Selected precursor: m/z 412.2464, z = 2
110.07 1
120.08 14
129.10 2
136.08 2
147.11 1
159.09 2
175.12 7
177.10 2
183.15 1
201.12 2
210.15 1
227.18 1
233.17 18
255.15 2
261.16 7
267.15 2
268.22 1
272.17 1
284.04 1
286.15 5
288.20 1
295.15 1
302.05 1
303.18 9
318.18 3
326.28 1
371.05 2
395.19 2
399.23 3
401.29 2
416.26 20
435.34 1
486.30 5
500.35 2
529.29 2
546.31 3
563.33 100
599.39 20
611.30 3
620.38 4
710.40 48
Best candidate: LFFIGAR (confidence 99%)
Modified residues: none
Monoisotopic mass: 822.4752 Da
Matched intensity: 78%
Cleavages seen: 5 of 6
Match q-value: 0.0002
Protein's organism: Toxoplasma gondii
Observed mass: 822.478 Da
Ions assigned: F immonium 120.08 | y1 175.12 | a2 233.17 | b2 261.16 | internal FF-CO 267.15 | y3-NH3 286.15 | internal FF 295.15 | y3 303.18 | internal FIG 318.18 | y4-NH3 399.23 | y4 416.26 | y5-NH3 546.31 | y5 563.33 | y6 710.40

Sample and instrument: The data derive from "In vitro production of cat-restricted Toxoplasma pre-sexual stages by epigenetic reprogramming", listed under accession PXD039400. The study covers Homo sapiens and Toxoplasma gondii RH. Sample details: strain: RH AP2XII-1 mAID / AP2XI-2 mAID; material: infected human foreskin fibroblast cells; genotype: AP2XII-1 and AP2XI-2 conditional double knockdown (auxin-inducible degron); treatment: indole-3-acetic acid (AP2 depletion); time: 48 h; medium: DMEM with 10% fetal bovine serum. For digestion, trypsin was used. Measurements were performed with Q Exactive HF as the instrument.